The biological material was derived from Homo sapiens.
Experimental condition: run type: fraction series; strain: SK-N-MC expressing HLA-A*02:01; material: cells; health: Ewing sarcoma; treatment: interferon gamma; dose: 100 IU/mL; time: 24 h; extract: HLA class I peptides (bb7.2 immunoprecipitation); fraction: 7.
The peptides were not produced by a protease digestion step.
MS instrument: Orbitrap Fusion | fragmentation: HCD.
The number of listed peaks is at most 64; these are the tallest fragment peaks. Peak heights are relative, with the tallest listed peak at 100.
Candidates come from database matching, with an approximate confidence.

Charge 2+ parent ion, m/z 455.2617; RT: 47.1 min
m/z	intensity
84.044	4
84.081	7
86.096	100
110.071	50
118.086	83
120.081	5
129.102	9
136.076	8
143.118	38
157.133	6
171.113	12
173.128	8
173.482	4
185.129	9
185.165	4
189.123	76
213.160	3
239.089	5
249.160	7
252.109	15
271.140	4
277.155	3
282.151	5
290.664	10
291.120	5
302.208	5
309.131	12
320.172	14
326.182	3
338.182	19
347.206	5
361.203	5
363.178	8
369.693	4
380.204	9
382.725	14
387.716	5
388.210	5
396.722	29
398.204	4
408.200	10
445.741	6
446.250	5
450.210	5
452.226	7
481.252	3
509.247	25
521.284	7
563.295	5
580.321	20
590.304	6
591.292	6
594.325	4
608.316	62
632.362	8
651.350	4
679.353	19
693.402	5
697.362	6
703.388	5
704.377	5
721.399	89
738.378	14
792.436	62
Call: SIHNGVIAV
How sure: 99%
Also possible: none found
Mods: none
Formula: C40H68N12O12
Calculated monoisotopic mass: 908.5080 Da
Intensity explained: 76%
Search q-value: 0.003
Taxon: Homo sapiens
Measured neutral mass: 908.509 Da
Order not shown by the fragments: S1-H3
Peak annotations: 86.096 [imm. L/I], 110.071 [imm. H], 118.086 [y1], 157.133 [int. IA-28], 171.113 [y2-18], 173.128 [a2], 185.129 [int. IA], 185.165 [int. VI-28], 189.123 [y2], 213.160 [int. VI], 252.109 [int. HN], 271.140 [int. NGV], 302.208 [y3], 309.131 [int. HNG], 320.172 [b3-18], 338.182 [b3], 361.203 [b7^2], 387.716 [b8-18^2], 388.210 [b8-17^2], 396.722 [b8^2], 408.200 [int. HNGV], 452.226 [b4], 481.252 [a5], 509.247 [b5], 580.321 [a6], 590.304 [b6-18], 591.292 [b6-17], 608.316 [b6], 693.402 [a7], 703.388 [b7-18], 704.377 [b7-17], 721.399 [b7], 792.436 [b8]